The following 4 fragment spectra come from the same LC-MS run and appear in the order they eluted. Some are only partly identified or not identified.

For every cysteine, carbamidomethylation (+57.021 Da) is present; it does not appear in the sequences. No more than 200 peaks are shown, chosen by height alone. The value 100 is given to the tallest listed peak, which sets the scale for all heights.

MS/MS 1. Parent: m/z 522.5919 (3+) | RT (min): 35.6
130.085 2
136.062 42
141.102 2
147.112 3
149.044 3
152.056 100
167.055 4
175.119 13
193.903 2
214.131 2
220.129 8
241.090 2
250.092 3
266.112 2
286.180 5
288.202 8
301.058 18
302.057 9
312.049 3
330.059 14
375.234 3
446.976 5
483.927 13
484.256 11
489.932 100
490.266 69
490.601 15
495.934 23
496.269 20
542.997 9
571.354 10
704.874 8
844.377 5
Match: RGS(ph)RPEMTPVSLR - 0.65 / RGSRPEMT(ph)PVSLR - 0.35
The fragments leave the site open.
Protein: GAS2-like protein 1 (GAS2L1, Q99501)
Location: 314-326
Fragment ions, assuming the first: 175.119 y1, 214.131 b2, 220.129 b4-H3PO4++, 286.180 y5++, 288.202 y2, 375.234 y3, 489.932 precursor-H3PO4+++, 490.266 precursor-H3PO4+++ iso1, 490.601 precursor-H3PO4+++ iso2, 571.354 y5

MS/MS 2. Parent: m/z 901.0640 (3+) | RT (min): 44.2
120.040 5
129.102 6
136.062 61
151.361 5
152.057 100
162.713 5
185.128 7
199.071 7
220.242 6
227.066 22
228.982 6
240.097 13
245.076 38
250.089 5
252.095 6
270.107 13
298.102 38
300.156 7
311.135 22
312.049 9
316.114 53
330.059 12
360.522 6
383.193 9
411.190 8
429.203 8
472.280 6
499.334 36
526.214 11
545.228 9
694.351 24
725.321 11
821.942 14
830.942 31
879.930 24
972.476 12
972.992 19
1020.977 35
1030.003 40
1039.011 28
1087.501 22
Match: EDALDDSVSSSSVHAS(ph)PLASS(ph)PVRK - 0.40 / EDALDDSVSSSSVHASPLAS(ph)S(ph)PVRK - 0.10 / EDALDDSVSSSS(ph)VHASPLASS(ph)PVRK - 0.10 / EDALDDSVSSSSVHAS(ph)PLAS(ph)SPVRK - 0.05 / something unlisted - 0.35
The fragments leave the site open.
Fragment ions, assuming the first: 129.102 y1-H2O, 227.066 b2-H2O, 245.076 b2, 298.102 b3-H2O, 300.156 DAL internal, 316.114 b3, 411.190 b4-H2O, 429.203 b4, 499.334 y4, 526.214 b5-H2O, 879.930 y17-H3PO4++, 972.992 y19-H3PO4++

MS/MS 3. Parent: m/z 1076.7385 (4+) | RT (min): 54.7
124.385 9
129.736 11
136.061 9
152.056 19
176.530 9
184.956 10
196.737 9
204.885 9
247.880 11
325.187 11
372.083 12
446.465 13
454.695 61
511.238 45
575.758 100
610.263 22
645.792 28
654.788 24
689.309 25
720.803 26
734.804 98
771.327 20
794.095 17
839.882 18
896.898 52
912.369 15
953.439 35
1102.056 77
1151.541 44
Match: DREGPTDHLESACPLNLPLQNNHTAADMYLS(ph)PVRS(ph)PK - 0.65 / DREGPTDHLESACPLNLPLQNNHTAADMY(ph)LSPVRS(ph)PK - 0.10 / DREGPTDHLESACPLNLPLQNNHT(ph)AADMYLSPVRS(ph)PK - 0.05 / something unlisted - 0.20
The fragments leave the site open.
Protein: Retinoblastoma-associated protein (RB1, P06400)
Location: 578-614
Fragment ions, assuming the first: 325.187 PLN internal, 454.695 b8++, 511.238 b9++, 575.758 b10++, 610.263 b11-H2O++, 645.792 b12-H2O++, 654.788 b12++, 734.804 b13++, 771.327 b7, 839.882 b15++, 896.898 b16++, 912.369 y7-H2O, 953.439 b17++

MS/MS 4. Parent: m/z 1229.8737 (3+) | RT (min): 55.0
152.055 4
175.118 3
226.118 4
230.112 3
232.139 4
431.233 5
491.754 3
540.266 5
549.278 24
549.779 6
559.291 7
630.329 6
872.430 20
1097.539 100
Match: ES(ph)PRPLQLPGAEGPAIS(ph)DGEEGGGEPGAGGGAAGAAGAGR - 0.60 / something unlisted - 0.40
Fragment ions: 175.118 y1, 226.118 PGA internal, 232.139 y2, 431.233 y5, 549.278 y15++, 549.779 y15++ iso1, 559.291 y7, 630.329 y8, 872.430 y12, 1097.539 y15

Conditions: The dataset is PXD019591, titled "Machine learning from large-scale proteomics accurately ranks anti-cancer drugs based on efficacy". Biological source: Homo sapiens. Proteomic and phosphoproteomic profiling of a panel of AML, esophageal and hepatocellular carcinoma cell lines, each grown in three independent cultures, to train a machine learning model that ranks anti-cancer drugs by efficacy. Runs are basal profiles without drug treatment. Sample conditions: material: cancer cell line. Digestion was done with trypsin. Instrument for these spectra: Q Exactive Plus.